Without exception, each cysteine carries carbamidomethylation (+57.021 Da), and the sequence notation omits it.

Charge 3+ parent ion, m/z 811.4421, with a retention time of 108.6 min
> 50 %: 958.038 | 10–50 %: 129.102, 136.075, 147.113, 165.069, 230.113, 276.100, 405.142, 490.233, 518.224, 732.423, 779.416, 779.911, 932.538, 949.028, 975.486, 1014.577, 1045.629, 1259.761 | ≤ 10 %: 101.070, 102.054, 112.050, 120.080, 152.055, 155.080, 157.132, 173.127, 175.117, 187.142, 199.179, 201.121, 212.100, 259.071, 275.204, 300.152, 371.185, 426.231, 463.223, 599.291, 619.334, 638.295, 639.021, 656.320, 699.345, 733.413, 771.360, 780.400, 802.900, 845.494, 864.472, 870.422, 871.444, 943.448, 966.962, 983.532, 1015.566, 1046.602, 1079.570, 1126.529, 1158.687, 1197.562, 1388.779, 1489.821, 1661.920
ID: M[Oxidation]QEIPGVTATETLISLEQSIKK 0.90
Molecular formula: C105H182N26O37S
Theoretical neutral mass: 2431.2880 Da
Precursor mass error: +6.8 ppm
Explained intensity: 62%
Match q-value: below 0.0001
Source protein: AsnC family transcriptional regulator (DW712_13060, A0A139LJE5)
Protein positions: 125-146
Fragment assignments:
- 958.038: y18^2
- 405.142: b3
- 276.100: b2
- 518.224: b4
- 932.538: y8
- 129.102: y1-18
- 1045.629: y9
- 732.423: y6
- 1014.577: y19^2
- 949.028: y18-18^2
- 490.233: a4
- 1259.761: y11
- 147.113: y1
- 102.054: imm(E)
- 845.494: y7
- 201.121: internal-VT
- 173.127: internal-VT-28
- 771.360: b7
- 1158.687: y10
- 1489.821: y13
- 259.071: b2-17
- 101.070: imm(Q)
- 275.204: y2
- 1388.779: y12
- 1661.920: y15
- 426.231: internal-PGVTA
- 212.100: b2-64
- 943.448: b9
- 155.080: internal-PG

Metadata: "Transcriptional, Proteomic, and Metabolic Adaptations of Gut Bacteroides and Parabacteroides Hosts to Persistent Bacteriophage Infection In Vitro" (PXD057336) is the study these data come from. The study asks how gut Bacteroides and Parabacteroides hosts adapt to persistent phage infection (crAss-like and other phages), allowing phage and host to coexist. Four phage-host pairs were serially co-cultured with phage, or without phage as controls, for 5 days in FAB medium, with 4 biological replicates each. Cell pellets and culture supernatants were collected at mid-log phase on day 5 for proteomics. Pellets and lyophilized supernatants were lysed in SDS/TEAB, reduced with DTT, alkylated with IAA and trypsin-digested on S-Trap columns. 1D nanoLC-MS/MS ran on a 75 cm C18 column with a 140 min gradient on an Orbitrap Exploris 480, top-15 DDA. Digested with trypsin. Instrument and fragmentation method: Orbitrap Exploris 480, HCD.